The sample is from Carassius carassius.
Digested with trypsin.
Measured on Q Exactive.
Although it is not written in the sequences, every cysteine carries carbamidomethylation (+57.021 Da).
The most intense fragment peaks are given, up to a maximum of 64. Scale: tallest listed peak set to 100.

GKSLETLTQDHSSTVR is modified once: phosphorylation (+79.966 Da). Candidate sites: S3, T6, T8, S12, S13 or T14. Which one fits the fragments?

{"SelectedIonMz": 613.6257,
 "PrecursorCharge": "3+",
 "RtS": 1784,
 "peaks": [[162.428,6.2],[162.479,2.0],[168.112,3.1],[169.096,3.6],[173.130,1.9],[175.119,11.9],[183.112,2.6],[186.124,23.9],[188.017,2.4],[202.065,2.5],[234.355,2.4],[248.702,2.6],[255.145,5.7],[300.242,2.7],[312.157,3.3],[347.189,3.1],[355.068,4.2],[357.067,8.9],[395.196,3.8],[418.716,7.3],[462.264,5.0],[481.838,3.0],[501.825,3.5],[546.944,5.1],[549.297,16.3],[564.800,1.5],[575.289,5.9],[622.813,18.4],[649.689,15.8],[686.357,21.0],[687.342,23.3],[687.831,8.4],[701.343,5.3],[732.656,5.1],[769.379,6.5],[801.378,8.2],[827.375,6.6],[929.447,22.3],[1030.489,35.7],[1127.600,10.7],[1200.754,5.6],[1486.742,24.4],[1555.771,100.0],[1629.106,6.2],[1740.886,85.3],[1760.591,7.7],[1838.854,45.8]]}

On the basis of y11²⁺ at 622.813, y12²⁺ at 687.342 and y13 at 1486.742, the site that fits is S3, not T6. Agreement with y12²⁺ at 687.342, y9 at 1030.489 and y13 at 1486.742 is found for S3 but not for T8. ion(s): y12²⁺ at 687.342, y9 at 1030.489 and y13 at 1486.742 | fits: S3 | does not fit: S12. The position is S3, as in GKS[+79.9663]LETLTQDHSSTVR.

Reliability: 99%
Peak annotations: b2-H2O = 168.112, b2-NH3 = 169.096, y1 = 175.119, b2 = 186.124, b3-H3PO4 = 255.145, y4 = 462.264, y5 = 549.297, y11²⁺ = 622.813, y6 = 686.357, y12²⁺ = 687.342, y7 = 801.378, y14²⁺ = 827.375, y8 = 929.447, y9 = 1030.489, y13 = 1486.742, y14-H3PO4 = 1555.771, precursor = 1838.854